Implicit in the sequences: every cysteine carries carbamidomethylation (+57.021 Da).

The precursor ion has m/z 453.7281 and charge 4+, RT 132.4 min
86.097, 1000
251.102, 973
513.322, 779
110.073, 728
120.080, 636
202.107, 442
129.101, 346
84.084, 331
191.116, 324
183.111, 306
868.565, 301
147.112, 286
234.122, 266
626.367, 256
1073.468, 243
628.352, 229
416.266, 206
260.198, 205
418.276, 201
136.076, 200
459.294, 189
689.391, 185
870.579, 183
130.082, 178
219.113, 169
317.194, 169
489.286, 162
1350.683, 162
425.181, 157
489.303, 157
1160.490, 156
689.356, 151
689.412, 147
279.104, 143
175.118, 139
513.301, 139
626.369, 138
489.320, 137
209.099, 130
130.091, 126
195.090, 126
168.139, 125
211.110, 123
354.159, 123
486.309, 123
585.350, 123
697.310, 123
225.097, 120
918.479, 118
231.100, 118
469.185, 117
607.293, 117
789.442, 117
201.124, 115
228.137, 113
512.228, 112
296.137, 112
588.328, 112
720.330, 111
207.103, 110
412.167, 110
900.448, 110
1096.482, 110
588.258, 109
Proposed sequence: LNFSHGTHEYHAGTIK, probability 99%
Calculated monoisotopic mass: 1810.8751 Da
Intensity explained: 41%
Cleavages seen: 10 of 15
Precursor neutral mass: 1810.883 Da
Residues the ladder does not order: L1-N2, F3-S4, G6-H8, G13-T14
Fragment annotation:
* 147.112 = y1
* 260.198 = y2
* 418.276 = y4
* 489.303 = y5
* 626.367 = y6
* 789.442 = y7
* 918.479 = y8
* 607.293 = y11²⁺
* 1350.683 = y12
* 228.137 = b2
* 512.228 = b9²⁺
* 129.101 = y1-H2O
* 130.082 = y1-NH3
* 201.124 = y4-NH3²⁺
* 900.448 = y8-H2O
* 211.110 = b2-NH3
* 296.137 = HGT internal
* 425.181 = GTHE internal
* 84.084 = immonium K-NH3
* 86.097 = immonium L/I
* 110.073 = immonium H
* 120.080 = immonium F
* 136.076 = immonium Y

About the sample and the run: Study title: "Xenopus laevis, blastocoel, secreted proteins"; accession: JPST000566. The sample analysed here came from Xenopus laevis. Cleavage enzyme: trypsin.